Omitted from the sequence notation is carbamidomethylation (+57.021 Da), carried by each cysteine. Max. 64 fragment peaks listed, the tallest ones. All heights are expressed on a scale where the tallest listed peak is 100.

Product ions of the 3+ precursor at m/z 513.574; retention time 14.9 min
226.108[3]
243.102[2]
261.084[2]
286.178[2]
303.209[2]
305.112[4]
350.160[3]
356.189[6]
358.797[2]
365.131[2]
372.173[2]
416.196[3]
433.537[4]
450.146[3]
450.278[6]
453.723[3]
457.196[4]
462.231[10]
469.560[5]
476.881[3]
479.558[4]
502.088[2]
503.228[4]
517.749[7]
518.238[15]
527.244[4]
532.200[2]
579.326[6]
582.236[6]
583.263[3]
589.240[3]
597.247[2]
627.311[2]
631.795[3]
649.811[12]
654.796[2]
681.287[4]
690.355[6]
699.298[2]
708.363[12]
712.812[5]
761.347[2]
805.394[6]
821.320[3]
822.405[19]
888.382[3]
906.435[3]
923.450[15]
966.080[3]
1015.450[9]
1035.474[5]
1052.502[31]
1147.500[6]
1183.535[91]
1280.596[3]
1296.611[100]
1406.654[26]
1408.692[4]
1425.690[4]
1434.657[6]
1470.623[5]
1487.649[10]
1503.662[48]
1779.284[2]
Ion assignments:
303.209,y2 +KR
450.278,y3 +F
579.326,y4 +E
708.363,y5 +E
822.405,y6 +N
923.450,y7 +T
462.231,y7^2+
1052.502,y8 +E
1183.535,y9 +M
1296.611,y10 +L
356.189,b3 +NQL
690.355,y5-18
805.394,y6-17
906.435,y7-17
453.723,y7-17^2+
1035.474,y8-17
517.749,y8-18^2+
518.238,y8-17^2+
583.263,y9-18^2+
1406.654,y11-18
699.298,b6-18
Assignment: NQLMETNEEFKR
Posterior probability: 99%
Other candidates: none
Mods: none | Calculated mass: 1537.7195 Da | Share of listed intensity explained: 64% | Cleavages seen: 9 of 11 | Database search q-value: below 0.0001 | Order not fixed by the main ion series: N1-Q2, K11-R12

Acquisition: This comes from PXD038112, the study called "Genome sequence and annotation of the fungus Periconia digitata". Sample: Periconia digitata. The digesting enzyme was trypsin. Data were collected on timsTOF Pro.